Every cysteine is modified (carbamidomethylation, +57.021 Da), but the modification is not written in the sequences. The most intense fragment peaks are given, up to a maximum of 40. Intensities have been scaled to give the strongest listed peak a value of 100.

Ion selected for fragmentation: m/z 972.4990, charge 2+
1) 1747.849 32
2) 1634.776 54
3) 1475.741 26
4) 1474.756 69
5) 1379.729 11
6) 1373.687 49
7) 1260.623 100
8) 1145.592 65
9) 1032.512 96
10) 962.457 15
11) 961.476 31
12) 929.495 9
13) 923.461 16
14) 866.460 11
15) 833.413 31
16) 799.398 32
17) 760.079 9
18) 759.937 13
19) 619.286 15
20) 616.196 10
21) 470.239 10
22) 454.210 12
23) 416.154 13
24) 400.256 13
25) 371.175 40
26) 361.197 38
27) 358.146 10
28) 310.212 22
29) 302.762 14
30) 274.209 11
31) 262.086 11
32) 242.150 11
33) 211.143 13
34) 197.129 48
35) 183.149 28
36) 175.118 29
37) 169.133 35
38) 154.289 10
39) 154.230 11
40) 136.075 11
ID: VPLCTIDLAQTIEEWR (0.99)
Modifications: only the fixed ones
Precursor error: +0.6 ppm
From protein: Synaptotagmin 1 (Syt1, P21521)
Peak assignments: 169.133 -> a2+, 175.118 -> y1+, 183.149 -> internal PL-CO, 197.129 -> b2+, 211.143 -> internal PL, 262.086 -> internal CT, 310.212 -> b3+, 361.197 -> y2+, 371.175 -> internal PLC, 470.239 -> b4+, 619.286 -> y4+, 799.398 -> b7+, 833.413 -> y6+, 961.476 -> y7+, 1032.512 -> y8+, 1145.592 -> y9+, 1260.623 -> y10+, 1373.687 -> y11+, 1474.756 -> y12+, 1634.776 -> y13+, 1747.849 -> y14+

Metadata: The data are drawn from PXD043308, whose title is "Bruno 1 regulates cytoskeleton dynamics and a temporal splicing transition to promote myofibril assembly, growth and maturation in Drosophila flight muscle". Sample species: Drosophila melanogaster. The sample: material: flight muscle. The proteins underwent trypsin digestion. The measurements used Q Exactive HF as the mass spectrometer and HCD for fragmentation.